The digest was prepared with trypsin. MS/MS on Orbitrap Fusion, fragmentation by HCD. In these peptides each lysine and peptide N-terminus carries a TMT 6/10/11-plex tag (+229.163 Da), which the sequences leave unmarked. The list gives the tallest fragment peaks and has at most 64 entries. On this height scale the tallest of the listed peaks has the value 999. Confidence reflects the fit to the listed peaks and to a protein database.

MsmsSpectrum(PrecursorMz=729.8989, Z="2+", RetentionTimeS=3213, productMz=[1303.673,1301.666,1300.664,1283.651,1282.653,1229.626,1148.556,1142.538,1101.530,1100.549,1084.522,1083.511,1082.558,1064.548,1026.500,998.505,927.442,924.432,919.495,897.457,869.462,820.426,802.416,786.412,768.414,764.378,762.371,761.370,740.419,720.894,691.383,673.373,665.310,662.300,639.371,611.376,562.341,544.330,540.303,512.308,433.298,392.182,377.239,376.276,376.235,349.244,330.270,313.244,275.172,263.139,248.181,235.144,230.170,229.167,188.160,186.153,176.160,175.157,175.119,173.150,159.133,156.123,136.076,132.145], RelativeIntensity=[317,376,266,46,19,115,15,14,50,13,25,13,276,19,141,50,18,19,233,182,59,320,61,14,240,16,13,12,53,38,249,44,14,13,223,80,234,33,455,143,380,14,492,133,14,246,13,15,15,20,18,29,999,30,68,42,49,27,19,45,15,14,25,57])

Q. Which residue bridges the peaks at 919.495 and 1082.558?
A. Difference 163.063, in line with tyrosine (Y) (residue mass 163.063).

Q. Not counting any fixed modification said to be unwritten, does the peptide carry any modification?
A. None to report.

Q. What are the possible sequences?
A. FYVEEEGK [firm, 99%]

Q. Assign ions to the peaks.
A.
- 136.076: Y immonium
- 230.170: cleaved tag
- 235.144: internal YV-CO
- 263.139: internal YV
- 349.244: a1
- 376.276: y1
- 377.239: b1
- 392.182: internal YVE
- 433.298: y2
- 512.308: a2
- 540.303: b2
- 544.330: y3-H2O
- 562.341: y3
- 611.376: a3
- 639.371: b3
- 673.373: y4-H2O
- 691.383: y4
- 720.894: precursor-H2O²⁺
- 740.419: a4
- 768.414: b4
- 802.416: y5-H2O
- 820.426: y5
- 869.462: a5
- 897.457: b5
- 919.495: y6
- 998.505: a6
- 1026.500: b6
- 1064.548: y7-H2O
- 1082.558: y7

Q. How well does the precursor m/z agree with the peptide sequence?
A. The theoretical m/z is 729.8977, which gives an error of +1.7 ppm.